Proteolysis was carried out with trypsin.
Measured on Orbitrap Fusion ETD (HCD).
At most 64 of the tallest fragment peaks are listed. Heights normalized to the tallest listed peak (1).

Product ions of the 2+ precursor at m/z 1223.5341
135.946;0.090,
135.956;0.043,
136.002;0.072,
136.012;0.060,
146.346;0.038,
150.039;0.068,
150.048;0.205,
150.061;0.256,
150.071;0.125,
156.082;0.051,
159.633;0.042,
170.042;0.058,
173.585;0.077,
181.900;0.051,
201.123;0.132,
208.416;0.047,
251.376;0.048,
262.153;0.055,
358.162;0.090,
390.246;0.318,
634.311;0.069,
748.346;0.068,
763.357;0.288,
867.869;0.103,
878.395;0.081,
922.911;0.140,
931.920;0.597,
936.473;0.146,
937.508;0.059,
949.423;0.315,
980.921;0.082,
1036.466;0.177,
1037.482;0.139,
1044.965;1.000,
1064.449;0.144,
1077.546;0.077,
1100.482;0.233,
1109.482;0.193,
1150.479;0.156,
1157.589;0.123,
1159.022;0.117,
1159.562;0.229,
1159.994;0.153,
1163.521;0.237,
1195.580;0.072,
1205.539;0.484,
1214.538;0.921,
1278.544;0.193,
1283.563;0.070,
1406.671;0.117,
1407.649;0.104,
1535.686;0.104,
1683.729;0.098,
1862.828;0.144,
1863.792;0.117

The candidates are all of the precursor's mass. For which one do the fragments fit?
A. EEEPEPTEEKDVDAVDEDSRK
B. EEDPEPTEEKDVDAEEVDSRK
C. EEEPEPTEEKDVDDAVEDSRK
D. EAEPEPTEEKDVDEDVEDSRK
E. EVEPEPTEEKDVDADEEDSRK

E
Ion types: b and y; matched: 4 for A, 3 for B, 4 for C, 4 for D and 18 for E.

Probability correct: 99%
Ions assigned: y3 390.25 | y5 634.31 | y6 763.36 | y7 878.40 | y8 949.42 | y9 1064.45 | y10 1163.52 | y11 1278.54 | y13 1535.69 | y16 1862.83 | y16 2+ 931.92 | y18 2+ 1044.97 | y19 2+ 1109.48 | y20 2+ 1159.02 | b3 358.16 | b11 1283.56 | b15 1683.73 | b20 2+ 1150.48 | y16-H2O 2+ 922.91 | y19-H2O 2+ 1100.48 | a2 201.12 | precursor-H2O 2+ 1214.54